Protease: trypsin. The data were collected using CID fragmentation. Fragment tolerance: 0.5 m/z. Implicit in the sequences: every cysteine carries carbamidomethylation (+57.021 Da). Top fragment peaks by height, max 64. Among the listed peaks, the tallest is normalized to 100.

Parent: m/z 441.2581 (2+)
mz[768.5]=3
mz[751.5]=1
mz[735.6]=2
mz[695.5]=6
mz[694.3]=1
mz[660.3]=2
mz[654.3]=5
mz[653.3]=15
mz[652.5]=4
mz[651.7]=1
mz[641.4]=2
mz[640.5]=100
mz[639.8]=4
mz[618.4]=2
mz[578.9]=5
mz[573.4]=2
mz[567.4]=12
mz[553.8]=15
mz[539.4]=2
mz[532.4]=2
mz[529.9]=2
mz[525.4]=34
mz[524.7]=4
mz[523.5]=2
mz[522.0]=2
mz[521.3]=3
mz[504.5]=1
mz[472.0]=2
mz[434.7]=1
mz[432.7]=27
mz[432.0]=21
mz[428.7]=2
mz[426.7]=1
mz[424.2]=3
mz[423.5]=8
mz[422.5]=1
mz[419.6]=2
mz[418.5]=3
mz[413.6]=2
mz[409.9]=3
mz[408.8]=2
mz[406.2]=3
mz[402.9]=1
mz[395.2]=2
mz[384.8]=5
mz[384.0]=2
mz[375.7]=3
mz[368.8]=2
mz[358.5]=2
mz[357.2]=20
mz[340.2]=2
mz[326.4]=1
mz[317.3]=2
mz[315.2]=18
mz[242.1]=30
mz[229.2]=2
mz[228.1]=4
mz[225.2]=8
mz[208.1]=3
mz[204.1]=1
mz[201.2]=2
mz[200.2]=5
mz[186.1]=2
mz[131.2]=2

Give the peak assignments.
315.2,y3
525.4,y5
640.5,y6
768.5,y7
384.8,y7²⁺
242.1,b2
357.2,b3
567.4,b5
735.6,b7
200.2,y2-H2O
225.2,b2-NH3
340.2,b3-NH3
641.4,y6 isotope

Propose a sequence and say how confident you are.
LQDPIPAK 0.99

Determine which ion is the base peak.
The peak at m/z 640.5 comes from y6, that is, the last 6 residues (DPIPAK), charge 1+.

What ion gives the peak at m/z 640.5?
Peak m/z 640.5 -> y6: the last 6 residues (DPIPAK), charge 1+.

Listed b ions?
b2, b3, b5 and b7.